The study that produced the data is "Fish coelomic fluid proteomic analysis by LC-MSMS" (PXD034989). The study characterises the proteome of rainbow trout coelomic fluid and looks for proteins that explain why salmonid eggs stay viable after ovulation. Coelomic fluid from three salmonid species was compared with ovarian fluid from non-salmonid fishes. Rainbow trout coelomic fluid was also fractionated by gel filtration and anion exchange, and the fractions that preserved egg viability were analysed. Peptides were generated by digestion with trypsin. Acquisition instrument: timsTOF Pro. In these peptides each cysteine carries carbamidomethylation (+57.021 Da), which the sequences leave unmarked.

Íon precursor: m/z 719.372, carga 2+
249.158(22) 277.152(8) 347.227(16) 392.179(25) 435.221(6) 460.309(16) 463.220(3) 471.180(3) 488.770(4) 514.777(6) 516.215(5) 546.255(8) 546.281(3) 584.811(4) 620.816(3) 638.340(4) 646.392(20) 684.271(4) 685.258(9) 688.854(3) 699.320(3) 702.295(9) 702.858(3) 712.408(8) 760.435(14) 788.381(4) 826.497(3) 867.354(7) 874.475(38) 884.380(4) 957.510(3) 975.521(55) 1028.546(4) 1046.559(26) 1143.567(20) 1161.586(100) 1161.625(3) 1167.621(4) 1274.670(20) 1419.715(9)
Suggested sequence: YLDATNNWLSLK
Posterior probability: 99%
Backbone bonds with an ion: 9 of 11 | Measured neutral mass: 1436.729 Da | Order taken from the database: S10-K12
Annotation:
ion	m/z
y10	1161.586
y8	975.521
y7	874.475
y9	1046.559
b3	392.179
a2	249.158
y10-H2O	1143.567
y5	646.392
y11	1274.670
y4	460.309
y3	347.227
y6	760.435
b5-H2O	546.255
b2	277.152
y9-H2O++	514.777
a4	435.221
internal-TNNW	516.215
y9-H2O	1028.546
b4	463.220
y8-H2O	957.510